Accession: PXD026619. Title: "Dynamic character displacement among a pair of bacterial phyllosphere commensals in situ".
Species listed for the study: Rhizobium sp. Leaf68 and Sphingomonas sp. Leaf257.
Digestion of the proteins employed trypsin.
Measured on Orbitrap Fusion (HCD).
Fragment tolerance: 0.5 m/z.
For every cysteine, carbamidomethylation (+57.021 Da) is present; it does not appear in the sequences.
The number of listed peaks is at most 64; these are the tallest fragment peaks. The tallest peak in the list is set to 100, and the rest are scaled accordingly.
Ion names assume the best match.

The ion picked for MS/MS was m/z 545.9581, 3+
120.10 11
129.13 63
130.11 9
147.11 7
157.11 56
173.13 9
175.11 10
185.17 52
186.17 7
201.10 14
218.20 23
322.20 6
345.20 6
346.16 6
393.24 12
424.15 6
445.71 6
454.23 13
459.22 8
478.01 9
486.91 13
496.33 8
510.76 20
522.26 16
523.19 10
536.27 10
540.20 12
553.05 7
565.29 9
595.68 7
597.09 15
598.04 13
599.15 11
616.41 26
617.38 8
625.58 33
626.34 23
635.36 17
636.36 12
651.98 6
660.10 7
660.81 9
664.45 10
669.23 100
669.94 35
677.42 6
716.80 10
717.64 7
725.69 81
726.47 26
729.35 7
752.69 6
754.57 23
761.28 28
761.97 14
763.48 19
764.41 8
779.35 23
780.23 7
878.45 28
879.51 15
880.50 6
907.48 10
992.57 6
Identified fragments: 147.11 (y1 +K) | 218.20 (y2 +A) | 565.29 (y5 +FAE) | 664.45 (y6 +V) | 779.35 (y7 +D) | 907.48 (y8 +K) | 454.23 (y8++) | 510.76 (y9++ +I) | 625.58 (y11++ +DD) | 669.23 (y12++ +S) | 725.69 (y13++ +I) | 754.57 (y14++ +G) | 616.41 (b6) | 729.35 (b7 +I) | 486.91 (b9++ +KD) | 536.27 (b10++ +V) | 129.13 (y1-H2O) | 478.01 (b9-H2O++) | 540.20 (p-H2O+++) | 120.10 (immonium F) | 617.38 (b6 iso1) | 780.23 (y7 iso1)
Ranking: {"KGISDDIKDVFAEAK": "99%"}
Elemental formula: C72H118N18O25
Monoisotopic mass: 1634.8516 Da
Intensity explained: 47%
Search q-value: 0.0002
Measured neutral mass: 1634.852 Da
Stretches of unproven order: F11-E13